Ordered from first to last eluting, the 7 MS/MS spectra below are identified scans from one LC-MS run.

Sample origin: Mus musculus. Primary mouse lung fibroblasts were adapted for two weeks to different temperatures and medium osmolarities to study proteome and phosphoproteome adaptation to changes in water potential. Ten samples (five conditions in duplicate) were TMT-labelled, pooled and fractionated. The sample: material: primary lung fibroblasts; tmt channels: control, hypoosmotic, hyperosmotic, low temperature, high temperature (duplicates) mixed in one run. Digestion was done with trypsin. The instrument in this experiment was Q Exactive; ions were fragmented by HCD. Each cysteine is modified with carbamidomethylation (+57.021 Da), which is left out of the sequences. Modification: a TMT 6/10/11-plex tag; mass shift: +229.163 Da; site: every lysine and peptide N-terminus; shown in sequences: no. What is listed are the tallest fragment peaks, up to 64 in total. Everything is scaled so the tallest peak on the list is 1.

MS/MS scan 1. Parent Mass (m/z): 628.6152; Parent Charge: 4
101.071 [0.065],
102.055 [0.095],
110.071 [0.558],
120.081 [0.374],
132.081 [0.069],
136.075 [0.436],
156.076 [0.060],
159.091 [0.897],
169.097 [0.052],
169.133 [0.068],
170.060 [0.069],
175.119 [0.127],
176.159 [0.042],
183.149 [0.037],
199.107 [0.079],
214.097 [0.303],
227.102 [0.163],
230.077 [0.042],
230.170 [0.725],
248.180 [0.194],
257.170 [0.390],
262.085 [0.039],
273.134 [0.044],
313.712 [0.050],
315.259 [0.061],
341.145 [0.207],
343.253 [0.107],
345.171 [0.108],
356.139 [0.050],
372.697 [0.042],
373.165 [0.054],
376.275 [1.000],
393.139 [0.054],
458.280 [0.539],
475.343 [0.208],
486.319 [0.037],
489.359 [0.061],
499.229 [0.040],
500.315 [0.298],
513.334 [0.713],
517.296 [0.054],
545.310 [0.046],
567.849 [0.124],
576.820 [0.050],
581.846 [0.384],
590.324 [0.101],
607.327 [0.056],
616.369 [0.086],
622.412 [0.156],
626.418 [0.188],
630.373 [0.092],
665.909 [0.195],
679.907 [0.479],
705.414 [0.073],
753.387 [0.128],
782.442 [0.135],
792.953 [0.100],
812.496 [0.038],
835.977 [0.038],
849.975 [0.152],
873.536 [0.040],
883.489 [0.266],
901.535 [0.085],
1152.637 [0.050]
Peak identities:
* 376.275 = y1 +K
* 513.334 = y2 +H
* 257.170 = y2(2+)
* 626.418 = y3 +L
* 313.712 = y3(2+)
* 812.496 = y4 +W
* 1152.637 = y7 +PEN
* 576.820 = y7(2+)
* 343.253 = b1 +L
* 458.280 = b2 +D
* 500.315 = b5(2+) +PSK
* 581.846 = b6(2+) +Y
* 630.373 = b7(2+) +P
* 679.907 = b8(2+) +V
* 792.953 = b10(2+) +PE
* 849.975 = b11(2+) +N
* 315.259 = a1
* 199.107 = internal PE-CO
* 227.102 = internal PE
* 341.145 = internal PEN
* 705.414 = internal PSKY
* 901.535 = internal PSKYPV
* 102.055 = E immonium
* 110.071 = H immonium
* 136.075 = Y immonium
* 159.091 = W immonium
* 230.170 = whole tag
Top candidate: LDPSKYPVPENWLHK isolated at M+1 [99%]
Modified residues: only the fixed ones
Residues the ladder does not order: P3-K5, P9-E10

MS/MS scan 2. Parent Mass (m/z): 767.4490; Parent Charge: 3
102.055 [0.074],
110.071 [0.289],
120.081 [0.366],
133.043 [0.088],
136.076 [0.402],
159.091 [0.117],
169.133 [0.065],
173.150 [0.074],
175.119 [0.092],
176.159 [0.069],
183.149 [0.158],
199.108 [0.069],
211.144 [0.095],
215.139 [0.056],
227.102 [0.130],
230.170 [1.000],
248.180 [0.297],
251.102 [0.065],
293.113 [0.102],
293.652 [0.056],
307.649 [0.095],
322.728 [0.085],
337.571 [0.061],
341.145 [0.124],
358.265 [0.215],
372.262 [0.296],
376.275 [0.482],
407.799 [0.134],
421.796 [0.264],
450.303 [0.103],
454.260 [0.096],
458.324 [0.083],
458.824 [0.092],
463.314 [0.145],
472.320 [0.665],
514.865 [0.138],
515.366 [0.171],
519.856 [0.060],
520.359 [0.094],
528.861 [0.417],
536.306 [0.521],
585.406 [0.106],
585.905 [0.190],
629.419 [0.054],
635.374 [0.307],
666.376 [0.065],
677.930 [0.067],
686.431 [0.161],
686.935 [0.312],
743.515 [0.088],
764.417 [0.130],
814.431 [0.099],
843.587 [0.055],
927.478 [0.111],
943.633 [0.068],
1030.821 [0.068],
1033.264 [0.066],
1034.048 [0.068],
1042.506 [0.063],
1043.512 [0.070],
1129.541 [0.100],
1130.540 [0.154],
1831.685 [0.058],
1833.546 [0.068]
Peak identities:
* 376.275 = y1 +K
* 536.306 = y2 +C
* 635.374 = y3 +V
* 764.417 = y4 +E
* 927.478 = y5 +Y
* 1042.506 = y6 +D
* 1129.541 = y7 +S
* 322.728 = b2(2+) +KG
* 743.515 = b3 +V
* 372.262 = b3(2+)
* 421.796 = b4(2+) +V
* 943.633 = b5 +T
* 472.320 = b5(2+)
* 528.861 = b6(2+) +L
* 585.406 = b7(2+) +L
* 686.431 = b9(2+) +SD
* 358.265 = y1-H2O
* 463.314 = b5-H2O(2+)
* 519.856 = b6-H2O(2+)
* 215.139 = internal TL
* 293.113 = internal YE
* 102.055 = E immonium
* 133.043 = C(cam) immonium
* 136.076 = Y immonium
* 230.170 = whole tag
* 520.359 = b6-H2O(2+)+i
* 585.905 = b7(2+)+i
* 686.935 = b9(2+)+i
* 1043.512 = y6+i
* 1130.540 = y7+i
Top candidate: KGVVTLLSDYEVCK isolated at M+2 [99%]
Modified residues: only the fixed ones
Residues the ladder does not order: K1-G2

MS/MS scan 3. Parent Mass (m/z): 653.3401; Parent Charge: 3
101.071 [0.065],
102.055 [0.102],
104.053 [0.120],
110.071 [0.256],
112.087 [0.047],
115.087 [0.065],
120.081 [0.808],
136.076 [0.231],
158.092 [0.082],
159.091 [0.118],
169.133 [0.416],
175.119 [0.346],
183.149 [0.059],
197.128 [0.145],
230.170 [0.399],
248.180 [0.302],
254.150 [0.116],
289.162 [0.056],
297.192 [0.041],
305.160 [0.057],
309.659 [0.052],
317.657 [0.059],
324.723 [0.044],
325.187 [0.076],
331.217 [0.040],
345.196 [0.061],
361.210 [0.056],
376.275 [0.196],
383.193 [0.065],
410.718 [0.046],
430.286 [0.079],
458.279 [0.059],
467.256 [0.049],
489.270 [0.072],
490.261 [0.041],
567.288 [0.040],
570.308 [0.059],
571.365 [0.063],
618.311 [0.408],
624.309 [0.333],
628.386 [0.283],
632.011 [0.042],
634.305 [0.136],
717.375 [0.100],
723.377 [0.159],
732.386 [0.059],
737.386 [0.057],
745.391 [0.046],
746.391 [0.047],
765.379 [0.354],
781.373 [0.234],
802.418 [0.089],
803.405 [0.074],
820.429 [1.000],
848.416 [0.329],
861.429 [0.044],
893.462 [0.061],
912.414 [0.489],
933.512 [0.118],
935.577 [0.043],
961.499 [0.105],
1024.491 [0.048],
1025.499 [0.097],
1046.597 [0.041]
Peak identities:
* 175.119 = y1 +R
* 567.288 = y5
* 624.309 = y6 +G
* 723.377 = y7 +V
* 820.429 = y8 +P
* 410.718 = y8(2+)
* 933.512 = y9 +L
* 467.256 = y9(2+)
* 1046.597 = y10 +I
* 361.210 = b1 +M
* 489.270 = b2 +Q
* 618.311 = b3 +E
* 765.379 = b4 +F
* 912.414 = b5 +M(+15.99)
* 1025.499 = b6 +I
* 158.092 = y1-NH3
* 305.160 = y2-NH3
* 802.418 = y8-H2O
* 803.405 = y8-NH3
* 848.416 = b5-CH4SO
* 961.499 = b6-CH4SO
* 737.386 = a4
* 632.011 = p-CH4SO(3+)
* 169.133 = internal PV-CO
* 197.128 = internal PV
* 254.150 = internal PVG
* 325.187 = internal PVGA
* 101.071 = Q immonium
* 102.055 = E immonium
* 104.053 = M immonium
* 112.087 = R-NH3 immonium
* 120.081 = F immonium
* 230.170 = whole tag
Top candidate: MQEFM(+15.99)ILPVGASSFR [99%]
Modified residues: oxidation on M5
Residues the ladder does not order: A11-F14

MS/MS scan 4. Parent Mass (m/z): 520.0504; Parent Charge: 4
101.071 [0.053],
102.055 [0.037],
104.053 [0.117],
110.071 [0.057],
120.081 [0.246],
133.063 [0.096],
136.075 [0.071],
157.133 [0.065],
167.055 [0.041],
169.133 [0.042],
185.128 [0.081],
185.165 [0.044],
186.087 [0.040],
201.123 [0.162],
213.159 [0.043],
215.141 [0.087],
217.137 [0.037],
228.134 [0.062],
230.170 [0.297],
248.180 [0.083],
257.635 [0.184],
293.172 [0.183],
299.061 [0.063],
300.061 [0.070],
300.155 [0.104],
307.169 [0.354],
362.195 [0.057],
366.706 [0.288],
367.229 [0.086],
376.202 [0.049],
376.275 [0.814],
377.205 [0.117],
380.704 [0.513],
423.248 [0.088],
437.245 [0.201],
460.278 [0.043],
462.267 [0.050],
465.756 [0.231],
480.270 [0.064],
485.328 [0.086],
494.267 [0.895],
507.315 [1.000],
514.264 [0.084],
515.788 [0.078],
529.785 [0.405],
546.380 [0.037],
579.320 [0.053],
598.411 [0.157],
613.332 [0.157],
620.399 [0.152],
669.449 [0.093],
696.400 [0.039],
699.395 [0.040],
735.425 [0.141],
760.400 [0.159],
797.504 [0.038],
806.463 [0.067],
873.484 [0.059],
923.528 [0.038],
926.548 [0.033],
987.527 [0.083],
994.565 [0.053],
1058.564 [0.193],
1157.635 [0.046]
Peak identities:
* 376.275 = y1 +K
* 507.315 = y2 +M
* 620.399 = y3 +I
* 735.425 = y4 +D
* 806.463 = y5 +A
* 460.278 = y6(2+) +L
* 367.229 = b1 +H
* 514.264 = b2 +M(+15.99)
* 257.635 = b2(2+)
* 613.332 = b3 +V
* 307.169 = b3(2+)
* 760.400 = b4 +F
* 380.704 = b4(2+)
* 873.484 = b5 +L
* 437.245 = b5(2+)
* 465.756 = b6(2+) +G
* 987.527 = b7 +G
* 494.267 = b7(2+)
* 1058.564 = b8 +A
* 529.785 = b8(2+)
* 1157.635 = b9 +V
* 579.320 = b9(2+)
* 696.400 = b4-CH4SO
* 923.528 = b7-CH4SO
* 994.565 = b8-CH4SO
* 157.133 = internal LA-CO
* 185.128 = internal LA
* 185.165 = internal VL-CO
* 186.087 = internal GGA
* 213.159 = internal VL
* 228.134 = internal LGG
* 300.155 = internal LAD
* 104.053 = M immonium
* 110.071 = H immonium
* 120.081 = F immonium
* 230.170 = whole tag
Top candidate: HM(+15.99)VFLGGAVLADIMK isolated at M+1 [99%]
Modified residues: oxidation on M2
Residues the ladder does not order: none

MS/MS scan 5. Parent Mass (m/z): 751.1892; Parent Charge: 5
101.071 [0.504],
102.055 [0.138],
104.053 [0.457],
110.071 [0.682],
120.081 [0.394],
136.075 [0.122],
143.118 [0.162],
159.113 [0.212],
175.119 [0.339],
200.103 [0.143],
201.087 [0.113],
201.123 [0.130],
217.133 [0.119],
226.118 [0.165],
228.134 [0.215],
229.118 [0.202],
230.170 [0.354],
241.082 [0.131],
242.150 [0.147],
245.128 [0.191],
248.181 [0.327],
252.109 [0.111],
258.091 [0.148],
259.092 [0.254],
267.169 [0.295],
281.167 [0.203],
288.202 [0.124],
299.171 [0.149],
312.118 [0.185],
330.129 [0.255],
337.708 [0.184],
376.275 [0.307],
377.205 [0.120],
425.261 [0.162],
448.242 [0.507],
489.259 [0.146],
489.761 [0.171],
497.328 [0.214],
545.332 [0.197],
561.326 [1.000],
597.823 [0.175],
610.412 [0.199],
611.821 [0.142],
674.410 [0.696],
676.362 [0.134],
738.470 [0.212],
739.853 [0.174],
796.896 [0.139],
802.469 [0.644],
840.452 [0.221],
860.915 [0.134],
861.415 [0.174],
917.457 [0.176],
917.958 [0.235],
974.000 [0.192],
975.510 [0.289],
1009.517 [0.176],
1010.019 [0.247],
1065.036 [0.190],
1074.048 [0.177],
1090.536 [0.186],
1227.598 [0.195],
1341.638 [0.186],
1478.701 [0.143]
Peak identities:
* 175.119 = y1 +R
* 288.202 = y2 +L
* 425.261 = y3 +H
* 676.362 = y5 +NH
* 975.510 = y8 +LGE
* 1090.536 = y9 +D
* 1227.598 = y10 +H
* 1341.638 = y11 +N
* 1478.701 = y12 +H
* 739.853 = y12(2+)
* 860.915 = y14(2+) +EL
* 917.457 = y15(2+) +I
* 974.000 = y16(2+) +L
* 1009.517 = y17(2+) +A
* 377.205 = b1 +M(+15.99)
* 448.242 = b2 +A
* 561.326 = b3 +L
* 674.410 = b4 +I
* 802.469 = b5 +Q
* 1065.036 = y18-NH3(2+)
* 497.328 = b3-CH4SO
* 610.412 = b4-CH4SO
* 738.470 = b5-CH4SO
* 200.103 = internal QA
* 201.087 = internal EA
* 201.123 = internal VE-CO
* 228.134 = internal VQ
* 229.118 = internal VE
* 241.082 = internal EE-H2O
* 242.150 = internal IQ
* 252.109 = internal HN
* 259.092 = internal EE
* 299.171 = internal AVQ
* 312.118 = internal EEA-H2O
* 330.129 = internal EEA
* 101.071 = Q immonium
* 102.055 = E immonium
* 104.053 = M immonium
* 110.071 = H immonium
* 230.170 = whole tag
* 861.415 = y14(2+)+i
* 917.958 = y15(2+)+i
* 1010.019 = y17(2+)+i
Top candidate: M(+15.99)ALIQMGSVEEAVQALIELHNHDLGENHHLR isolated at M+2 [98%]
Modified residues: oxidation on M1
Residues the ladder does not order: M6-Q14, E18-L19, L24-E26, N27-H28

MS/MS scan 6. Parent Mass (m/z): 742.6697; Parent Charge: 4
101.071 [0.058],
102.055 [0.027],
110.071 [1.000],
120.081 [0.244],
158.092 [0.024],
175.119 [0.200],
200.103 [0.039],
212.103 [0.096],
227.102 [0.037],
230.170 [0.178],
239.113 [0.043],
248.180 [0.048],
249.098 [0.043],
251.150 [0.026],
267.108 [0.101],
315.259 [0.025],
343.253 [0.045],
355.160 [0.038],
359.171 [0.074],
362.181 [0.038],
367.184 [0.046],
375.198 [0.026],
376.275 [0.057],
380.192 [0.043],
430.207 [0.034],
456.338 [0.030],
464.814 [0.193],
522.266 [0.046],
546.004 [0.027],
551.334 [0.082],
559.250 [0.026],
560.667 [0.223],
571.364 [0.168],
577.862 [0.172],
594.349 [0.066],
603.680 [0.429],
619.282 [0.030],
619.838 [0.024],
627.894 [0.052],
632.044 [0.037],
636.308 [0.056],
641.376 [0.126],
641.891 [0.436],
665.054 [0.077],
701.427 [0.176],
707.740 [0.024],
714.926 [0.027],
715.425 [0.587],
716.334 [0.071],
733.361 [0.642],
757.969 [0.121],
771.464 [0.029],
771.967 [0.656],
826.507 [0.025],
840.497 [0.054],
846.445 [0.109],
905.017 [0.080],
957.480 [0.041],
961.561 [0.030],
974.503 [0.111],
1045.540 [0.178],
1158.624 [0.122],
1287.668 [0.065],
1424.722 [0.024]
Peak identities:
* 175.119 = y1 +R
* 375.198 = y3 +AE
* 522.266 = y4 +F
* 636.308 = y5 +N
* 733.361 = y6 +P
* 367.184 = y6(2+)
* 846.445 = y7 +I
* 974.503 = y8 +Q
* 1045.540 = y9 +A
* 1158.624 = y10 +L
* 1287.668 = y11 +E
* 1424.722 = y12 +H
* 343.253 = b1 +L
* 456.338 = b2 +L
* 571.364 = b3 +D
* 464.814 = b4(2+) +K
* 577.862 = b6(2+) +PE
* 641.891 = b7(2+) +Q
* 715.425 = b8(2+) +F
* 771.967 = b9(2+) +L
* 840.497 = b10(2+) +H
* 560.667 = b10(3+)
* 905.017 = b11(2+) +E
* 603.680 = b11(3+)
* 961.561 = b12(2+) +L
* 641.376 = b12(3+)
* 665.054 = b13(3+) +A
* 707.740 = b14(3+) +Q
* 158.092 = y1-NH3
* 619.282 = y5-NH3
* 716.334 = y6-NH3
* 957.480 = y8-NH3
* 315.259 = a1
* 200.103 = internal AQ
* 212.103 = internal PN
* 227.102 = internal PE
* 239.113 = internal HE-CO
* 249.098 = internal HE-H2O
* 251.150 = internal LH
* 267.108 = internal HE
* 355.160 = internal PEQ
* 359.171 = internal PNF
* 362.181 = internal LHE-H2O
* 380.192 = internal LHE
* 430.207 = internal PNFA
* 559.250 = internal PNFAE
* 101.071 = Q immonium
* 102.055 = E immonium
* 110.071 = H immonium
* 120.081 = F immonium
* 230.170 = whole tag
Top candidate: LLDKPEQFLHELAQIPNFAER isolated at M+1 [99%]
Modified residues: only the fixed ones
Residues the ladder does not order: P5-E6, A19-E20

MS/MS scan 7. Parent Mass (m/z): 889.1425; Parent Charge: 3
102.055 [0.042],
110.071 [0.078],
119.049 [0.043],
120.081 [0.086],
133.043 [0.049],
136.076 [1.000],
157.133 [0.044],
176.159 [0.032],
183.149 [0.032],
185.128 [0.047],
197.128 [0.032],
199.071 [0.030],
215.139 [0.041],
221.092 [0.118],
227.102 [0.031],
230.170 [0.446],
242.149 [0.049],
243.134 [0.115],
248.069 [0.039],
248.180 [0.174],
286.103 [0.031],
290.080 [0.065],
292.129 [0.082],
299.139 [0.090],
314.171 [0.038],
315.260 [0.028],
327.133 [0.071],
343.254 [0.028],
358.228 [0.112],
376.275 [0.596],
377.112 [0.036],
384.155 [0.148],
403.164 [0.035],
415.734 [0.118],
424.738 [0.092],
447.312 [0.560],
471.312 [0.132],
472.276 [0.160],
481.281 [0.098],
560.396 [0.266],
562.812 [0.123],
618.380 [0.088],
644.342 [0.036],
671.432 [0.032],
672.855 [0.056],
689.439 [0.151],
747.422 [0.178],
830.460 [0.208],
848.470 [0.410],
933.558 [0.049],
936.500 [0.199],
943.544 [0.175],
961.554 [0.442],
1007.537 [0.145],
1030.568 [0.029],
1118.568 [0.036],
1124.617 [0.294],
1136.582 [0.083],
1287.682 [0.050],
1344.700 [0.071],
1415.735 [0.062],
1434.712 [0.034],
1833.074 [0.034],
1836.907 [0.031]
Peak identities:
* 376.275 = y1 +K
* 447.312 = y2 +A
* 560.396 = y3 +L
* 689.439 = y4 +E
* 936.500 = y6 +SC
* 1007.537 = y7 +A
* 1136.582 = y8 +E
* 358.228 = b1 +Q
* 471.312 = b2 +I
* 618.380 = b3 +F
* 747.422 = b4 +E
* 848.470 = b5 +T
* 961.554 = b6 +I
* 1124.617 = b7 +Y
* 1287.682 = b8 +Y
* 1344.700 = b9 +G
* 1415.735 = b10 +A
* 671.432 = y4-H2O
* 1118.568 = y8-H2O
* 830.460 = b5-H2O
* 943.544 = b6-H2O
* 933.558 = a6
* 157.133 = internal AL-CO
* 185.128 = internal AL
* 197.128 = internal TI-H2O
* 215.139 = internal TI
* 221.092 = internal YG
* 242.149 = internal GAL
* 243.134 = internal LE
* 248.069 = internal SC
* 290.080 = internal CE
* 292.129 = internal YGA
* 299.139 = internal YY-CO
* 314.171 = internal ALE
* 327.133 = internal YY
* 377.112 = internal SCE
* 384.155 = internal YYG
* 403.164 = internal CEL
* 102.055 = E immonium
* 120.081 = F immonium
* 133.043 = C(cam) immonium
* 136.076 = Y immonium
* 230.170 = whole tag
Top candidate: QIFETIYYGALEASCELAK isolated at M+1 [99%]
Modified residues: only the fixed ones
Residues the ladder does not order: S14-C15